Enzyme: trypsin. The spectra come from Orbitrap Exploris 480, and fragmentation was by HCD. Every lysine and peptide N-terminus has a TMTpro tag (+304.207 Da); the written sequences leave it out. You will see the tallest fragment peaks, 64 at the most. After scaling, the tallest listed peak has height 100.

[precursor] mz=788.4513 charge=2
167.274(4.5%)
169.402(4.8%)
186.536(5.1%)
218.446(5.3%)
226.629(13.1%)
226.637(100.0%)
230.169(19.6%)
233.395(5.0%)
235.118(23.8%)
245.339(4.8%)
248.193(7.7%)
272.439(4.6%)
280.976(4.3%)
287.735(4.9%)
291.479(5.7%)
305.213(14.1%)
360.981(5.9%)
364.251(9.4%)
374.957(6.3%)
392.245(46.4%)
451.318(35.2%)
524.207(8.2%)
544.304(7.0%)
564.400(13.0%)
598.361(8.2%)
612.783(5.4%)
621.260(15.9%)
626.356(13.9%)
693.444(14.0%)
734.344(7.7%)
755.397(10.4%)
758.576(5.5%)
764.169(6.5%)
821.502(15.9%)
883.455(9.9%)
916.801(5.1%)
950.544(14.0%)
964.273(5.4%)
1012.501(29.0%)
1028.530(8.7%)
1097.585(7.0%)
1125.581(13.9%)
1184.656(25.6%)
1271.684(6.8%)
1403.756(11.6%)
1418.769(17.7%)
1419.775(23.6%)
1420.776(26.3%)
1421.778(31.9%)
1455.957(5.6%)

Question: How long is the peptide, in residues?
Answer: Number of residues: 8.

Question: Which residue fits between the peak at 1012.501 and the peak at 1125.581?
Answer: Gap: 113.080 | Match: leucine or isoleucine (L/I) | Residue mass: 113.084

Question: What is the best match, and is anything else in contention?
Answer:
1. SPHEQEIK, probability 0.99

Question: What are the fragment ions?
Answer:
305.213  cleaved tag
364.251  a1
392.245  b1
451.318  y1
524.207  HEQE internal
544.304  y6(2+)
564.400  y2
598.361  a3
621.260  PHEQE internal
626.356  b3
693.444  y3
734.344  PHEQEI internal
755.397  b4
821.502  y4
883.455  b5
950.544  y5
1012.501  b6
1097.585  a7
1125.581  b7
1184.656  y7

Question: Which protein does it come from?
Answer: Ryanodine receptor 1 (Ryr1, E9PZQ0), residues 2990 to 2997.

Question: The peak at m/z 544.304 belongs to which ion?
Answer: Peak at m/z 544.304, assigned y6(2+): the last 6 residues (HEQEIK), charge 2+.